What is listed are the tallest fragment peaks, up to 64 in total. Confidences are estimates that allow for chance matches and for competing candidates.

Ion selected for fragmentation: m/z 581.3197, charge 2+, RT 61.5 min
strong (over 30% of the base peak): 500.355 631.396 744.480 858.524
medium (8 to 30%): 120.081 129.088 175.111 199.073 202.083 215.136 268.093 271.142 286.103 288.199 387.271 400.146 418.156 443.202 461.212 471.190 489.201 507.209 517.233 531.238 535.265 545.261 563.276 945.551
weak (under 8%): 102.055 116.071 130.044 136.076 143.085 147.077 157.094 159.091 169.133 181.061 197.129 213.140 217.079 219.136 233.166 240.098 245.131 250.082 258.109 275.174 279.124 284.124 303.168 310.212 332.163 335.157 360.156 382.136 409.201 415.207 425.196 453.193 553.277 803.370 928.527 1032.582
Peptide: [Acetyl]-SSSNIMLVLR [0.99]
Modified residues: acetylation on the N-terminus
Precursor error: +2.2 ppm
Share of listed intensity explained: 50%
Bond coverage: 8 of 9
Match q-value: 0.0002
Observed mass: 1160.625 Da
Stretches of unproven order: L9-R10
Matched peaks:
- 631.396: y5
- 744.480: y6
- 500.355: y4
- 858.524: y7
- 199.073: b2-H2O
- 387.271: y3
- 288.199: y2
- 945.551: y8
- 286.103: b3-H2O
- 400.146: b4-H2O
- 531.238: b5
- 418.156: b4
- 202.083: internal SN
- 928.527: y8-NH3
- 102.055: a1
- 1032.582: y9
- 217.079: b2
- 245.131: internal IM

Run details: The proteins underwent trypsin digestion.